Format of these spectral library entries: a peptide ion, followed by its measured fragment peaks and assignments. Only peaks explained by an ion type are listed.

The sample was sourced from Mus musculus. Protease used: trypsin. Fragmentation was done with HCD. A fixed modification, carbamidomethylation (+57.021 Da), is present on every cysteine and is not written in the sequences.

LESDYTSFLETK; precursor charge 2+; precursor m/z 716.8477
peak(102.055, 15) (imm E)
peak(120.081, 57) (imm F)
peak(129.102, 58) (y1-H2O)
peak(130.086, 27) (y1-NH3)
peak(136.076, 70) (imm Y)
peak(147.113, 43) (y1)
peak(215.139, 100) (a2)
peak(243.133, 49) (b2)
peak(248.160, 17) (y2)
peak(724.387, 17) (y6)
peak(825.431, 23) (y7)
peak(1190.558, 34) (y10)
Confidence in the match: almost certain, 99%

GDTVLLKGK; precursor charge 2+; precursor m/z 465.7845
peak(72.081, 29) (imm V)
peak(74.060, 17) (imm T)
peak(84.081, 62) (imm K-NH3)
peak(86.097, 100) (imm L/I)
peak(88.040, 14) (imm D)
peak(129.102, 99) (y1-H2O)
peak(130.086, 32) (y1-NH3)
peak(147.113, 69) (y1)
peak(204.133, 19) (y2)
peak(256.092, 16) (b3-H2O)
peak(274.102, 19) (b3)
peak(445.311, 13) (y4)
peak(558.399, 27) (y5)
Confidence in the match: almost certain, 99%